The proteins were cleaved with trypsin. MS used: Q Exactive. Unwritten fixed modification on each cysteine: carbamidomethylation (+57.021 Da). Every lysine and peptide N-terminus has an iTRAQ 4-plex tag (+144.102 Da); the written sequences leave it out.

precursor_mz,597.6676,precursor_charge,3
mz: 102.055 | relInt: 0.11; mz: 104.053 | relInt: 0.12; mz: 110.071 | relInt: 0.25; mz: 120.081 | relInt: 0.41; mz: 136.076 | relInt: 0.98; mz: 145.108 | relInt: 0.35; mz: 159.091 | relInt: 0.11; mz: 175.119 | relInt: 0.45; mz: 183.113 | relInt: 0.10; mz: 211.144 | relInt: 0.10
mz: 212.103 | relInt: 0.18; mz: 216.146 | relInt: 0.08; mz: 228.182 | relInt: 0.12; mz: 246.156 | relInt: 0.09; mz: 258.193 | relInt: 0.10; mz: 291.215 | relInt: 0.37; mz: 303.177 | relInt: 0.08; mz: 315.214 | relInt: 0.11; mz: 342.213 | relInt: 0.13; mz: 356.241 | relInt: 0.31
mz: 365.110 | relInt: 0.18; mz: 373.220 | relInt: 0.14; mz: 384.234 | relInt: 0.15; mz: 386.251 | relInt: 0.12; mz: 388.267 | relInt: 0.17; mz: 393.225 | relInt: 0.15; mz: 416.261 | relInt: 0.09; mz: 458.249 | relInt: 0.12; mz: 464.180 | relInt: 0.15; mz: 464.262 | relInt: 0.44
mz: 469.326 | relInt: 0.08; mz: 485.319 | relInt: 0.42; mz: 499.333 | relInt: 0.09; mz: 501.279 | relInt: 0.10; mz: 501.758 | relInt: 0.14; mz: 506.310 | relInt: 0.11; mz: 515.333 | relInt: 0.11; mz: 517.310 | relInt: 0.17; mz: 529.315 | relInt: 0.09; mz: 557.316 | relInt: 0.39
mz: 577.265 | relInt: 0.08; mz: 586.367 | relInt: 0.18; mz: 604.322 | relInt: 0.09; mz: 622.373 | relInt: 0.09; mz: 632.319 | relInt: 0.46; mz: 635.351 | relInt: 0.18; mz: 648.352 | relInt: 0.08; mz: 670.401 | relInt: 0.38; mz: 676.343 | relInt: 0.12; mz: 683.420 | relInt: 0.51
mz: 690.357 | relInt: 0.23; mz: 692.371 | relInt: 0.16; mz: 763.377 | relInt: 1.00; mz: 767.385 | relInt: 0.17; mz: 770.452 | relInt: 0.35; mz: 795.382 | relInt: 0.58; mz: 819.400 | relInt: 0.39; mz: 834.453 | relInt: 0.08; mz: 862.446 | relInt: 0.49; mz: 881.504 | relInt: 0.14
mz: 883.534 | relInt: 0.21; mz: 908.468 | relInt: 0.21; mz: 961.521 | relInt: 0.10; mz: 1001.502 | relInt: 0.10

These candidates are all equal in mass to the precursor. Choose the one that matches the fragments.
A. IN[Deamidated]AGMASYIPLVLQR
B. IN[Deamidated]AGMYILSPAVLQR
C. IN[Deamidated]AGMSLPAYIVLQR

B, peptide IN[Deamidated]AGMYILSPAVLQR. Matched b and y ion counts: 8 for A, 15 for B and 8 for C.

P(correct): 0.99
Identified fragments:
175.12  y1
303.18  y2
416.26  y3
515.33  y4
586.37  y5
683.42  y6
342.21  y6 2+
770.45  y7
883.53  y8
258.19  b1
373.22  b2
501.28  b4
632.32  b5
795.38  b6
908.47  b7
604.32  a5
767.39  a6
104.05  imm(M)
136.08  imm(Y)
145.11  cleaved tag